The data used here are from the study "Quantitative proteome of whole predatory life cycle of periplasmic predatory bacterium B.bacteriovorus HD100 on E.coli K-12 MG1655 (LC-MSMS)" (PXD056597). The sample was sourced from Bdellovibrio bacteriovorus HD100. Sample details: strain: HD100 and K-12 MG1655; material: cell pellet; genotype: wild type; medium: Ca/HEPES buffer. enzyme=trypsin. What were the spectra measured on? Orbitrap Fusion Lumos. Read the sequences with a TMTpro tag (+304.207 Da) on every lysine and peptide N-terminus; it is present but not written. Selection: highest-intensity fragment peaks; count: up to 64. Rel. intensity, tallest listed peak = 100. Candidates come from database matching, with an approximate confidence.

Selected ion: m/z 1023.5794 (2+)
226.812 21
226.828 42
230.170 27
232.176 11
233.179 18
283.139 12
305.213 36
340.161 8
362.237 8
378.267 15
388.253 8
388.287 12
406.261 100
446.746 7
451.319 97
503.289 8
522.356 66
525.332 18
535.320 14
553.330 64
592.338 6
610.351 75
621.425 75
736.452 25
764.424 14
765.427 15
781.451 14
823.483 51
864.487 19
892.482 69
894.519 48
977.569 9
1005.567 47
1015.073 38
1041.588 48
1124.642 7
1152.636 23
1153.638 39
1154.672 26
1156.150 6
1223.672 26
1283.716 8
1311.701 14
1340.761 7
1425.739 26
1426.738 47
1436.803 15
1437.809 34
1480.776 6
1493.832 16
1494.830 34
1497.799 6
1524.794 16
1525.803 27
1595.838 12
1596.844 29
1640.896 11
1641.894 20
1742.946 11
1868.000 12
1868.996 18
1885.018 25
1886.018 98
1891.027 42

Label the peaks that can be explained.
b1 = 406.26; y1 = 451.32; y3 = 621.43; b3 = 610.35; b6 = 892.48; y2 = 522.36; b2 = 553.33; y5 = 823.48; y7 = 1041.59; y6 = 894.52; b7 = 1005.57; precursor-NH3 2+ = 1015.07; whole tag = 305.21; b12 13C = 1525.80; b11 = 1425.74; y8 = 1154.67; b9 = 1223.67; y4 = 736.45; b8 = 1152.64; y13 13C = 1641.89; a6 = 864.49; a2 = 525.33; y12 = 1493.83; b12 = 1524.79; a1 = 378.27; y11 = 1436.80; b5 = 764.42; b2-H2O = 535.32; int. PGQ = 283.14; b13 = 1595.84; y13 = 1640.90; a7 = 977.57; int. GPGQ = 340.16; a8 = 1124.64; b3-H2O = 592.34

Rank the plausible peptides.
TFGPGQLFASDVAK (confidence 99%)

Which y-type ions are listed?
y1, y2, y3, y4, y5, y6, y7, y8, y11, y12 and y13.